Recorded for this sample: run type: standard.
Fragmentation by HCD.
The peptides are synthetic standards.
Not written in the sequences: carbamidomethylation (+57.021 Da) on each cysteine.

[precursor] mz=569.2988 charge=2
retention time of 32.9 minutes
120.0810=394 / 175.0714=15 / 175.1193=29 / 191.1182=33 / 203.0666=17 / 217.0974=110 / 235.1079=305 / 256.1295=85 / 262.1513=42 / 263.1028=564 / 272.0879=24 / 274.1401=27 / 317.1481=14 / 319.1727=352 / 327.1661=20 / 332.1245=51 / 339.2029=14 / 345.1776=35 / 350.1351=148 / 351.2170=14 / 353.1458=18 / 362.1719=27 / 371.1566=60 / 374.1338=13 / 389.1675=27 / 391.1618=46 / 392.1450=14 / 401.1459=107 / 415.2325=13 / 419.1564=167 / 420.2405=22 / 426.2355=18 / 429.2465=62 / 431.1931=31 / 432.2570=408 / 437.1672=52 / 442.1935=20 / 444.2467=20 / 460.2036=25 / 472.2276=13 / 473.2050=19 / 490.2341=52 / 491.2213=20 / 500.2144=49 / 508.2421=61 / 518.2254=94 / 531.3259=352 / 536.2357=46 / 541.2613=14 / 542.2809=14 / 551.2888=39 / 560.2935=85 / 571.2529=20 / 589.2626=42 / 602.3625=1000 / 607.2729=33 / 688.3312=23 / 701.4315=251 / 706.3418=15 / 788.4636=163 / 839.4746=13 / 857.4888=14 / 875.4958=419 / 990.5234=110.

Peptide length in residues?
Length: 11 residues.

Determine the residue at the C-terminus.
R = arginine.

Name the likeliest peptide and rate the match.
FDSSVAVLGSR
Chance of being right: 99%

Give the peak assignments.
- y(1) +R, 175.1193
- y(2) +S, 262.1513
- y(3) +G, 319.1727
- y(4) +L, 432.2570
- y(5) +V, 531.3259
- y(6) +A, 602.3625
- y(7) +V, 701.4315
- y(7)++, 351.2170
- y(8) +S, 788.4636
- y(9) +S, 875.4958
- y(10) +D, 990.5234
- b(2) +FD, 263.1028
- b(3) +S, 350.1351
- b(4) +S, 437.1672
- b(5) +V, 536.2357
- b(6) +A, 607.2729
- b(7) +V, 706.3418
- y(4)-NH3, 415.2325
- y(9)-H2O, 857.4888
- y(9)-H2O++, 429.2465
- b(3)-H2O, 332.1245
- b(4)-H2O, 419.1564
- b(5)-H2O, 518.2254
- b(6)-H2O, 589.2626
- b(7)-H2O, 688.3312
- a(2), 235.1079
- a(5), 508.2421
- prec-H2O++, 560.2935
- int SS, 175.0714
- int DS, 203.0666
- int SSV-H2O, 256.1295
- int SSV, 274.1401
- int SSVA, 345.1776
- int DSSV, 389.1675
- imm F, 120.0810

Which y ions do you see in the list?
y1, y2, y3, y4, y5, y6, y7, y8, y9 and y10.

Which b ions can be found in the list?
b2, b3, b4, b5, b6 and b7.